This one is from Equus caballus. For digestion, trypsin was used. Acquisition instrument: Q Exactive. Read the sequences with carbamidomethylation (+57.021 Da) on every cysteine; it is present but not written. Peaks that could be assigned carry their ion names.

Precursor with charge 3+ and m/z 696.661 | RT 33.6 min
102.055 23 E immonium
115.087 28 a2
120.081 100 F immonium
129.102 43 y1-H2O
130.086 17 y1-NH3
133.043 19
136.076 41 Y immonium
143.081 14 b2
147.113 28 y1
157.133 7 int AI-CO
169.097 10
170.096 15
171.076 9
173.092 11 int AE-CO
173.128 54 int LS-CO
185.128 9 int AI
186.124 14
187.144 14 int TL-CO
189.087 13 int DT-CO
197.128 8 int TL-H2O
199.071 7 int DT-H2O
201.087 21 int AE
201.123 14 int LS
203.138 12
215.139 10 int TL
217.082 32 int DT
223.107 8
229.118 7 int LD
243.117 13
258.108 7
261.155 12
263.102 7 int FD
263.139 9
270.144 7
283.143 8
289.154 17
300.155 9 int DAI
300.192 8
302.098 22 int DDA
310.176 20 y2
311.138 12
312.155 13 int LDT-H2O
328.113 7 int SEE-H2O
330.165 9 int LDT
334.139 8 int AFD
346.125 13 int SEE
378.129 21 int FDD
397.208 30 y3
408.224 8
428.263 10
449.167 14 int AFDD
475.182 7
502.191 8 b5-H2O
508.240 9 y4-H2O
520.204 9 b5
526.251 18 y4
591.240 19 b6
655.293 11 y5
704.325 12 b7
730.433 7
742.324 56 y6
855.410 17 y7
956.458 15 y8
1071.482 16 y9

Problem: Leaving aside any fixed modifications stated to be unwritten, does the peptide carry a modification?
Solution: Modifications to report: none.

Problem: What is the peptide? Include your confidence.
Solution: AAFDDAIAELDTLSEESYK
Confidence: confident
Close rivals: none in contention

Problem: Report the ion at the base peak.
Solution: m/z 120.081 is due to F immonium, that is, the immonium ion of phenylalanine.

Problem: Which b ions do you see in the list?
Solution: b2, b5, b6 and b7.